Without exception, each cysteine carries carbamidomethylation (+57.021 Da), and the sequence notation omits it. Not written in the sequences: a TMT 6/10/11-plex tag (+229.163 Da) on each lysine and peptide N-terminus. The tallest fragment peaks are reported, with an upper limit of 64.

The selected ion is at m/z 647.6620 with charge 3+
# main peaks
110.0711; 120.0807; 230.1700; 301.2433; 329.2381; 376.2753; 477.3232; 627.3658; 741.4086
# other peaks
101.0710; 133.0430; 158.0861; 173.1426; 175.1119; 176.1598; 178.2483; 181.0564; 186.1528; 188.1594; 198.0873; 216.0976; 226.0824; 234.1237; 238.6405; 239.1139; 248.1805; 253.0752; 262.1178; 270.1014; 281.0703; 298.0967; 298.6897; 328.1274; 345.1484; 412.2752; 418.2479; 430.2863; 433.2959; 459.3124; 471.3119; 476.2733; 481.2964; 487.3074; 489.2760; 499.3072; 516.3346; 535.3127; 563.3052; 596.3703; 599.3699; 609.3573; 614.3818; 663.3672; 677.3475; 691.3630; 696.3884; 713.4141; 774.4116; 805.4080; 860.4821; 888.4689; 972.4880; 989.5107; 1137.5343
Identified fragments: 376.2753 is y1 +K, 477.3232 is y2 +T, 614.3818 is y3 +H, 774.4116 is y4 +C, 989.5107 is y6 +TN, 329.2381 is b1 +V, 476.2733 is b2 +M(+15.99), 563.3052 is b3 +S, 691.3630 is b4 +Q, 805.4080 is b5 +N, 459.3124 is y2-18, 596.3703 is y3-18, 298.6897 is y3-18(2+), 412.2752 is b2-64, 499.3072 is b3-64, 627.3658 is b4-64, 741.4086 is b5-64, 301.2433 is a1, 535.3127 is a3, 663.3672 is a4, 198.0873 is internal SQ-18, 216.0976 is internal SQ, 234.1237 is internal NF-28, 239.1139 is internal HT, 262.1178 is internal NF, 270.1014 is internal CH-28, 298.0967 is internal CH, 101.0710 is imm(Q), 110.0711 is imm(H), 120.0807 is imm(F), 133.0430 is imm(C(cam)), 230.1700 is intact tag
Top hit: VM(+15.99)SQNFTNCHTK, near certain
Chemical formula: C76[13C]8H135N21[15N]2O25S2
Calculated monoisotopic mass: 1939.9650 Da
Explained intensity: 78%
Bond coverage: 10 of 11
Protein match: Ras GTPase-activating protein-binding protein 1 (G3BP1, Q13283)
Taxon: Homo sapiens
Observed mass: 1939.964 Da

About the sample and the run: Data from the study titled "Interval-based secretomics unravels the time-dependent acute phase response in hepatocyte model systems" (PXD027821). The sample is from Homo sapiens. Sample details: material: secretome (cell culture supernatant). Protease used: trypsin. Spectrometer: Q Exactive.